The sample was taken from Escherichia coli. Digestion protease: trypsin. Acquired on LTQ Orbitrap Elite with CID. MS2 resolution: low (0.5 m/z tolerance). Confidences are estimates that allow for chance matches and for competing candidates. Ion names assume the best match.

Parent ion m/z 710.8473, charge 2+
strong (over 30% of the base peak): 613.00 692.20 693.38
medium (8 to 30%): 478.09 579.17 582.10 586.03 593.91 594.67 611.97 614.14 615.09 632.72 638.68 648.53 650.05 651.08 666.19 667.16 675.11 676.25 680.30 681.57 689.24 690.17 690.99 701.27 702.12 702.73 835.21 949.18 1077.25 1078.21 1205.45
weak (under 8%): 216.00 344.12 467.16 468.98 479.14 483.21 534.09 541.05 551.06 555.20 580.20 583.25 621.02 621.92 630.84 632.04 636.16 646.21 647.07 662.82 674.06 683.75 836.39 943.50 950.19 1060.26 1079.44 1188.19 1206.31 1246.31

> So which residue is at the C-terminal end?
Arginine, i.e. R.

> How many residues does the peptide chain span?
The peptide has 12 residues.

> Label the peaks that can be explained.
478.09 y4
579.17 y5 +T
835.21 y7 +QQ
949.18 y8 +N
1077.25 y9 +Q
1205.45 y10 +Q
667.16 y11 2+ +K
216.00 b2 +SK
344.12 b3 +Q
586.03 b5 +QN
1246.31 b11
689.24 y6-H2O
1060.26 y9-NH3
479.14 y4 iso1
580.20 y5 iso1
836.39 y7 iso1
950.19 y8 iso1
1078.21 y9 iso1
1206.31 y10 iso1

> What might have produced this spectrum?
SKQQNQQTSSER, confident, 99%

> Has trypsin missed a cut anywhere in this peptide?
The missed-cleavage count is 1, with no cut after K2.

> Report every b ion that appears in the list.
b2, b3, b5 and b11.